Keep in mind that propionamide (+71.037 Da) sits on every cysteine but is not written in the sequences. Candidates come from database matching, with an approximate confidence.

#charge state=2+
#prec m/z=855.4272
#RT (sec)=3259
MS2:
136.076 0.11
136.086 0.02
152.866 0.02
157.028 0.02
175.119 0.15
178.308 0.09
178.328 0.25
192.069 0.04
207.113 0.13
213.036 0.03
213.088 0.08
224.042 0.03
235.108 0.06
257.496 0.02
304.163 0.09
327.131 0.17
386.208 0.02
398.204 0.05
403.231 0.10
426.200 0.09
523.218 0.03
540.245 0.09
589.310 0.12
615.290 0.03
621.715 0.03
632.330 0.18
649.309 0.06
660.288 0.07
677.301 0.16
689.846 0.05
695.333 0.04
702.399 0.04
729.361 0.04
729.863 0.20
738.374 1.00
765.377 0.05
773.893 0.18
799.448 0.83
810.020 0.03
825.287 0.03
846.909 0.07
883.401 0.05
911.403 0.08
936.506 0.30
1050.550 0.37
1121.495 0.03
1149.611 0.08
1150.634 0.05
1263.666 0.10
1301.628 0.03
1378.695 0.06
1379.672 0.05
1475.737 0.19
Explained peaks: y1+ +R at 175.119 | y2+ +E at 304.163 | y3+ +V at 403.231 | y4+ +W at 589.310 | y5+ +L at 702.399 | y6+ +P at 799.448 | y7+ +H at 936.506 | y8+ +N at 1050.550 | y9+ +V at 1149.611 | y10+ +N at 1263.666 | y10++ at 632.330 | y11+ +D at 1378.695 | y11++ at 689.846 | y12+ +P at 1475.737 | y12++ at 738.374 | y13++ +A at 773.893 | b2+ +YA at 235.108 | b8+ at 911.403 | y3-NH3+ at 386.208 | y12-H2O++ at 729.361 | y12-NH3++ at 729.863 | y13-NH3++ at 765.377 | b12-NH3++ at 695.333 | a2+ at 207.113 | a8+ at 883.401 | prec-NH3++ at 846.909 | PD internal at 213.088 | PDN internal at 327.131 | PDNV internal at 426.200 | PDNVN internal at 540.245 | PDNVNH internal at 677.301 | imm Y at 136.076
ID: YAPDNVNHPLWVER - 99%
Modifications: none
Theoretical neutral mass: 1708.8322 Da
Cleavages seen: 13 of 13
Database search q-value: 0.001
Measured neutral mass: 1708.840 Da

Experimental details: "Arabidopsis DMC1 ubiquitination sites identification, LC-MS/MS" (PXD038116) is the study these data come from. Protease for the digest: trypsin. For these measurements the instrument was Orbitrap Fusion Lumos.